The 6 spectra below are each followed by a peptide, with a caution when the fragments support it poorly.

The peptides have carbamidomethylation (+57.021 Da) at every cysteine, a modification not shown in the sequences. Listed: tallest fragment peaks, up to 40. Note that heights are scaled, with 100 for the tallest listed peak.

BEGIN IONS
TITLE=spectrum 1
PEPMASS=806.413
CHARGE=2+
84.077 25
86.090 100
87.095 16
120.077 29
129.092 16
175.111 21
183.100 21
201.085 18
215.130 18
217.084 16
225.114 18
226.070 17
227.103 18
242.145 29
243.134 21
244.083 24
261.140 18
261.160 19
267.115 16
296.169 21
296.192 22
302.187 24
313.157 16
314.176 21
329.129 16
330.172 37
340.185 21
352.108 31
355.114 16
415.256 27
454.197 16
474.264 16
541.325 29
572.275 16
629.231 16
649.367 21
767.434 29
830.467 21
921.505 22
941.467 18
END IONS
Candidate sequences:
1) LIS[Phospho]FLQNELNVNK - moderate
Annotated peaks:
261.160	y2
474.264	y4
941.467	y8-NH3
296.192	b3-H3PO4

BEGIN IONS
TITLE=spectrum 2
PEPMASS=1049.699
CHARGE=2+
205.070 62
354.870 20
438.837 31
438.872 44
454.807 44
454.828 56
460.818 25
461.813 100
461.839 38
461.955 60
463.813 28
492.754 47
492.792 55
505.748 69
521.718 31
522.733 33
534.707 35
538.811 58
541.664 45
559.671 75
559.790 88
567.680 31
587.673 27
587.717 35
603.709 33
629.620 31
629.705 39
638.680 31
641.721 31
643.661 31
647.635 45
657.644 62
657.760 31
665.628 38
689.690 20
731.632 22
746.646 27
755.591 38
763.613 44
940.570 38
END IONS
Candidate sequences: none found

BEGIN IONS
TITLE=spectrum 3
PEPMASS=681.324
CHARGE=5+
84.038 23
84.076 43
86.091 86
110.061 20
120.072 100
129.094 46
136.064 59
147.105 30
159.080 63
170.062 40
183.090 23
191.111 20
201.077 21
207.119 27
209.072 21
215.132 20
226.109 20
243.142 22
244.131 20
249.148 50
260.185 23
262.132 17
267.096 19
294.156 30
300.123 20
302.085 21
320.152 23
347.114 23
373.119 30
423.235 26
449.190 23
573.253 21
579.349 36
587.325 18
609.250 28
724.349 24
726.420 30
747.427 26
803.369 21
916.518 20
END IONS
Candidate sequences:
1) WCGANGIDKVETLSDHRDMSFGEAFGVYIK - weak
Annotated peaks:
579.349	y5
726.420	y6
347.114	b2

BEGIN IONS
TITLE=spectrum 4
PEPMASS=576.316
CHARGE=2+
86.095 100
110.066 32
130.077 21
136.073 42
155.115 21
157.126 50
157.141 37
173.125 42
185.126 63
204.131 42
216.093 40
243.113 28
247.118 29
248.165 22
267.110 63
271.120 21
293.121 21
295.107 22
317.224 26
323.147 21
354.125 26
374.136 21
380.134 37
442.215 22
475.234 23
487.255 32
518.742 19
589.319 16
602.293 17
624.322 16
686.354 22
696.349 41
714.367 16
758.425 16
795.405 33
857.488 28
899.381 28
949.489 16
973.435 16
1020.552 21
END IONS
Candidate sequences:
1) ALATVSEYLGK - very weak
Annotated peaks:
204.131	y2
317.224	y3
696.349	y6
185.126	b2
949.489	y9-H2O
86.095	immonium L/I
136.073	immonium Y

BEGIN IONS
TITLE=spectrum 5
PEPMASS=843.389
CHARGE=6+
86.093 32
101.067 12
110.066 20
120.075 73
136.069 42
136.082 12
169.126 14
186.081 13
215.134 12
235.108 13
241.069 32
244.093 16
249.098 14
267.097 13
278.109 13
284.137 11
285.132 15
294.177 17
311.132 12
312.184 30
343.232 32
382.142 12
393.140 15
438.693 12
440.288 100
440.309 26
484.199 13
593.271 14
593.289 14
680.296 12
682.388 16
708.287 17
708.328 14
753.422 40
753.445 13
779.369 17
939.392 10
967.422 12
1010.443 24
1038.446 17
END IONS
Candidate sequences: none found

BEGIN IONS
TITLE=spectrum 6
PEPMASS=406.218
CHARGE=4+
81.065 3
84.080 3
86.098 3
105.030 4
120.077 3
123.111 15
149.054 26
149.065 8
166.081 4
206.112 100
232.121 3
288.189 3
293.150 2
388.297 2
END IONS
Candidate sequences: unidentified

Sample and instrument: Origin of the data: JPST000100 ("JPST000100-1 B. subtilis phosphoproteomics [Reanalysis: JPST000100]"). Sample: Bacillus subtilis. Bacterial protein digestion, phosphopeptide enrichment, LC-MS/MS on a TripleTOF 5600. Experimental condition: extract: phosphopeptide enrichment. Digestion of the proteins employed trypsin. Spectra from TripleTOF 5600.